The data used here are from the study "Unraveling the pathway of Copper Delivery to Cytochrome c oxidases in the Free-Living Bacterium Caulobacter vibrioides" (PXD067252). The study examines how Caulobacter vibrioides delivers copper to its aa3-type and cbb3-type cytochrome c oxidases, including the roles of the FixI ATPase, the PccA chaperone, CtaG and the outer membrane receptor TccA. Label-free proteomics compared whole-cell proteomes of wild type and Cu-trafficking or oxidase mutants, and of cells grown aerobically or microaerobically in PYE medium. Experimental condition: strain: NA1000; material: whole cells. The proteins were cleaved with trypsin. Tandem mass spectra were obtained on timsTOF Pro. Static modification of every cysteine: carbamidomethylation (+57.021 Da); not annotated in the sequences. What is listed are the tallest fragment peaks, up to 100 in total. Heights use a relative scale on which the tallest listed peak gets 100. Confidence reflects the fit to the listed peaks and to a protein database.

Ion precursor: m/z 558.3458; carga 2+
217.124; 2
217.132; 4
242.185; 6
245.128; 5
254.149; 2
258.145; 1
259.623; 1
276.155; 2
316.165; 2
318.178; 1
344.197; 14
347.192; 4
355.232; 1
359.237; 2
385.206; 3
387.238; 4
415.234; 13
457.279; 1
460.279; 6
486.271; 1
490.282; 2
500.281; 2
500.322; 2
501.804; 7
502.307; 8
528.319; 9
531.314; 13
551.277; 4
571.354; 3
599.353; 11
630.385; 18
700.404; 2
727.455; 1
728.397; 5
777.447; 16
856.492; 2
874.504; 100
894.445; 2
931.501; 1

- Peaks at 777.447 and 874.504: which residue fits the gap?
  The observed gap, 97.057, agrees with the residue mass of proline (P), 97.053.

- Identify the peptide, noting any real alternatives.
  LKPFVALAEK, probability 99%

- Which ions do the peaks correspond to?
  276.155 = y2, 347.192 = y3, 460.279 = y4, 531.314 = y5, 630.385 = y6, 777.447 = y7, 874.504 = y8, 501.804 = y9++, 242.185 = b2, 258.145 = y2-H2O, 856.492 = y8-H2O, 217.132 = PF-CO internal, 245.128 = PF internal, 344.197 = PFV internal, 355.232 = VALA internal, 385.206 = ALAE internal, 415.234 = PFVA internal, 528.319 = PFVAL internal, 599.353 = PFVALA internal, 502.307 = y9++ M+1

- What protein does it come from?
  D-3-phosphoglycerate dehydrogenase (CCNA_03322, A0A0H3CCT7), residues 326 to 335.

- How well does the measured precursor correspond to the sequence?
  m/z calculated: 558.3448. Resulting error: +1.8 ppm.

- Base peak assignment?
  The peak at m/z 874.504 comes from y8, that is, the last 8 residues (PFVALAEK), charge 1+.

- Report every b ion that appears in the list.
  b2.